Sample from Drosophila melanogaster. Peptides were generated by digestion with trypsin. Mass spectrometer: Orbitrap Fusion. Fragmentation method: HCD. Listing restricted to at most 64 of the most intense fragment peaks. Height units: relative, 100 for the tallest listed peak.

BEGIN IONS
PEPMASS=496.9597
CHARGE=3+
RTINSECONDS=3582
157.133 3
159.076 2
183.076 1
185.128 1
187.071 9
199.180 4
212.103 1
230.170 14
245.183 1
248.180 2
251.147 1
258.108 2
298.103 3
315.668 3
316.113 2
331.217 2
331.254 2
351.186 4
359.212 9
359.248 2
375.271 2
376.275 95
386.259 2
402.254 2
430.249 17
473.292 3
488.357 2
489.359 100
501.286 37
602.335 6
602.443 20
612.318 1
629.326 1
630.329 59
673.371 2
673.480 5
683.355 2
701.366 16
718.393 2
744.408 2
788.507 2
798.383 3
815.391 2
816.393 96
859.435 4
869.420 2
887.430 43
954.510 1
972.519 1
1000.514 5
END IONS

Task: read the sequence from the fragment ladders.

A neutral mass of 1487.857 Da follows from the precursor at m/z 496.9597 with charge 3+.

Beginning at water plus a proton (19.018), read the y ions from the C-terminus:
y1 376.275: +357.257 = K(+229.16)
y2 489.359: +113.084 = L/I
y3 602.443: +113.084 = L/I
y4 673.480: +71.037 = A
y5 788.507: +115.027 = D
Taking the last y ion from MH+ leaves 700.36 = a gap, left open

Beginning at a proton (1.007), read the b ions from the N-terminus:
b1 359.212: +358.205 = E with the terminal +229.16
b2 430.249: +71.037 = A
b3 501.286: +71.037 = A
b4 630.329: +129.043 = E
b5 701.366: +71.037 = A
b6 816.393: +115.027 = D
b7 887.430: +71.037 = A
b8 1000.514: +113.084 = L/I
Remainder from the last b ion to MH+ minus water: 470.34 = tentatively K(+229.16) + L/I, order unknown

[+229.1629]-EAAEADALIK[+229.1629] matches; calculated mass 1487.860 Da. The steps do not tell L from I, so the letters chosen there are not shown by the ladders.

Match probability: 0.99
Interpreted peaks:
- 157.133: int. AL-CO
- 159.076: int. AD-CO
- 185.128: int. AL
- 187.071: int. AD
- 230.170: cleaved tag
- 245.183: y2++
- 258.108: int. ADA
- 298.103: int. EAD-H2O
- 316.113: int. EAD
- 331.217: a1
- 359.212: b1
- 359.248: y1-NH3
- 376.275: y1
- 402.254: a2
- 430.249: b2
- 473.292: a3
- 489.359: y2
- 501.286: b3
- 602.335: a4
- 602.443: y3
- 612.318: b4-H2O
- 630.329: b4
- 673.371: a5
- 673.480: y4
- 683.355: b5-H2O
- 701.366: b5
- 788.507: y5
- 798.383: b6-H2O
- 816.393: b6
- 859.435: a7
- 869.420: b7-H2O
- 887.430: b7
- 972.519: a8
- 1000.514: b8